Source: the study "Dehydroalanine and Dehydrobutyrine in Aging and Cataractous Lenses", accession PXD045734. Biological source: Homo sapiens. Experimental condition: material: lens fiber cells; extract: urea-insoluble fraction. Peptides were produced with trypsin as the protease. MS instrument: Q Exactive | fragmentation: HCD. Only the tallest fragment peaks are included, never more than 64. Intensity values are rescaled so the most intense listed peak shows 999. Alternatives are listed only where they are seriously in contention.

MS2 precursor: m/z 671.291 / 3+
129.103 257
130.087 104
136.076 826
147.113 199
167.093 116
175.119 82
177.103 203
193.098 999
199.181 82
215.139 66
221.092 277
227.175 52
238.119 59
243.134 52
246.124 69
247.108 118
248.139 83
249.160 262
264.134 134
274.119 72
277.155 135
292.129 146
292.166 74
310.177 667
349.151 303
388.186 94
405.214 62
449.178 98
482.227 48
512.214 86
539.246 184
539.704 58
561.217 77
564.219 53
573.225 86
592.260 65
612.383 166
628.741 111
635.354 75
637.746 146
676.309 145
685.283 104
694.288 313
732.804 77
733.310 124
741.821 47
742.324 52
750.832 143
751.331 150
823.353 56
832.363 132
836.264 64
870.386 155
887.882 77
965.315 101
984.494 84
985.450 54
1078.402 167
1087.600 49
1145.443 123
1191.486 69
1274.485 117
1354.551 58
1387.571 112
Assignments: 147.11 y(1) +K, 310.18 y(2) +Y, 482.23 y(4) +GD, 539.25 y(5) +G, 676.31 y(6) +H, 870.39 y(7) +H[+57.0215], 1145.44 y(9) +C[+57.0215]D, 573.23 y(9)^2+, 1274.49 y(10) +E, 637.75 y(10)^2+, 1387.57 y(11) +L, 694.29 y(11)^2+, 750.83 y(12)^2+ +I, 832.36 y(13)^2+ +Y, 221.09 b(2) +GY, 349.15 b(3) +Q, 512.21 b(4) +Y, 129.10 y(1)-18, 130.09 y(1)-17, 292.17 y(2)-18, 564.22 y(9)-18^2+, 628.74 y(10)-18^2+, 685.28 y(11)-18^2+, 741.82 y(12)-18^2+, 742.32 y(12)-17^2+, 823.35 y(13)-18^2+, 887.88 y(14)-17^2+, 193.10 a(2), 199.18 internal IL-28, 215.14 internal LE-28, 227.18 internal IL, 243.13 internal LE, 249.16 internal YI-28, 264.13 internal YQ-28, 277.16 internal YI, 292.13 internal YQ, 405.21 internal QYI, 136.08 immonium Y, 751.33 y(12)^2+ isotope
Matches: {"GYQYILEC[+57.0215]DH[+57.0215]HGGDYK": "85%"}
Mods: carbamidomethylation on C8 and carbamidomethylation on H10
Cleavages seen: 12 of 15
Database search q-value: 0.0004
Neutral mass: 2010.851 Da